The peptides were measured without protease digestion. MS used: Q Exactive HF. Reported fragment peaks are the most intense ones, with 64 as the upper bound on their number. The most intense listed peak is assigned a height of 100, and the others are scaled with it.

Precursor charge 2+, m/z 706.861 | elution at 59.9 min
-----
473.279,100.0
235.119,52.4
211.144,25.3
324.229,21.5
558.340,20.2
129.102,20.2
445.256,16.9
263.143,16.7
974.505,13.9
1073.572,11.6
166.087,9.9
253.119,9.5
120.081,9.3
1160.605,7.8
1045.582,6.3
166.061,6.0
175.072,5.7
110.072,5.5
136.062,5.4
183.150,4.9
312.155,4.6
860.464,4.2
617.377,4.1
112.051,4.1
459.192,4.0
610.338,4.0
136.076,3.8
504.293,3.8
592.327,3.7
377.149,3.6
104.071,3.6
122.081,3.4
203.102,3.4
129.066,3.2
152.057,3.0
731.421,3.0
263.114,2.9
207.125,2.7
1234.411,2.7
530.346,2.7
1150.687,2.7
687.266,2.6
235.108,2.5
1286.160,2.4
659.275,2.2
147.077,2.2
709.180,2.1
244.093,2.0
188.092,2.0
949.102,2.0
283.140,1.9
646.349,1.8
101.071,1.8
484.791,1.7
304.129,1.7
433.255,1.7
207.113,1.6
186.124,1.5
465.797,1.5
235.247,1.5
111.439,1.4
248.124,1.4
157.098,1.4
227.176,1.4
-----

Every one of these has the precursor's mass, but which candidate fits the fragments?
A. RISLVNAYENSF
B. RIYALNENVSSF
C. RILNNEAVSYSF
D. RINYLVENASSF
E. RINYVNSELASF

Candidate B: RIYALNENVSSF. Counting the matched b and y ions gives 4 for A, 10 for B, 3 for C, 4 for D and 3 for E.

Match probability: 99%
Fragment assignments: 120.08 is immonium F; 136.08 is immonium Y; 166.09 is y1; 235.11 is y2-H2O; 253.12 is y2; 433.26 is b3; 504.29 is b4; 617.38 is b5; 731.42 is b6; 860.46 is b7; 974.51 is b8; 1045.58 is a9; 1073.57 is b9; 1160.61 is b10